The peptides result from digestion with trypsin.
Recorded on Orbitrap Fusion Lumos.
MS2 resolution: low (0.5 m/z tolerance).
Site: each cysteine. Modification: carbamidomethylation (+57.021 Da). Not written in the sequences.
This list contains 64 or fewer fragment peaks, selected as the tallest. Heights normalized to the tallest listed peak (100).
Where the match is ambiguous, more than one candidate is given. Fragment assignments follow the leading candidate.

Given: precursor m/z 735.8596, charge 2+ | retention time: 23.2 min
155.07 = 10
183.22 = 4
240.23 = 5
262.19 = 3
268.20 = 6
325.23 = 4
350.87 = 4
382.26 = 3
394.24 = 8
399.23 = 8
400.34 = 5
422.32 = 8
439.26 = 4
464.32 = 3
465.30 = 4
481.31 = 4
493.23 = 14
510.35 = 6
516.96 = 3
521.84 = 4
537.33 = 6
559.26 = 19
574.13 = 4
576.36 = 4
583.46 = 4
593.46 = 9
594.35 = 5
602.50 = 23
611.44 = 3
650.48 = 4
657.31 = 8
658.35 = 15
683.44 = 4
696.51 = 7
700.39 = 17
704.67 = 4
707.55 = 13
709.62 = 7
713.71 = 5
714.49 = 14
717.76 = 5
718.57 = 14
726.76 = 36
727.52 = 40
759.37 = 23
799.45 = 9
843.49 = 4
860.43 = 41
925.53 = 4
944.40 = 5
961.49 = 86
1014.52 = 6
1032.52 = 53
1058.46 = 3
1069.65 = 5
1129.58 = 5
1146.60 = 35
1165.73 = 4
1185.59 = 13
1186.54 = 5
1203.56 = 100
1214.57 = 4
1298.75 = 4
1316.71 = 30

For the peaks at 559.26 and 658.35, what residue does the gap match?
The two peaks differ by 99.09; this matches valine (V), residue mass 99.07.

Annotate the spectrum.
  1203.56 y11
  961.49 y8
  1032.52 y9
  860.43 y7
  726.76 precursor-H2O^2+
  1146.60 y10
  1316.71 y12
  602.50 y11^2+
  759.37 y6
  559.26 y4
  658.35 y5
  493.23 b6-NH3
  1185.59 y11-H2O
  707.55 y13^2+
  155.07 b2
  593.46 y11-H2O^2+ or b7-H2O
  422.32 b5-NH3
  399.23 y3
  1014.52 y9-H2O
  268.20 b3
  510.35 b6
  1129.58 y10-NH3
  944.40 y8-NH3
  240.23 a3
  1298.75 y12-H2O
  325.23 b4
  843.49 y7-NH3
  439.26 b5
  481.31 y8^2+
  516.96 y9^2+
  382.26 y3-NH3
  262.19 y2
  611.44 b7

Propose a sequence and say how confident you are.
GPIGNATTTVCHSR
How sure: 99%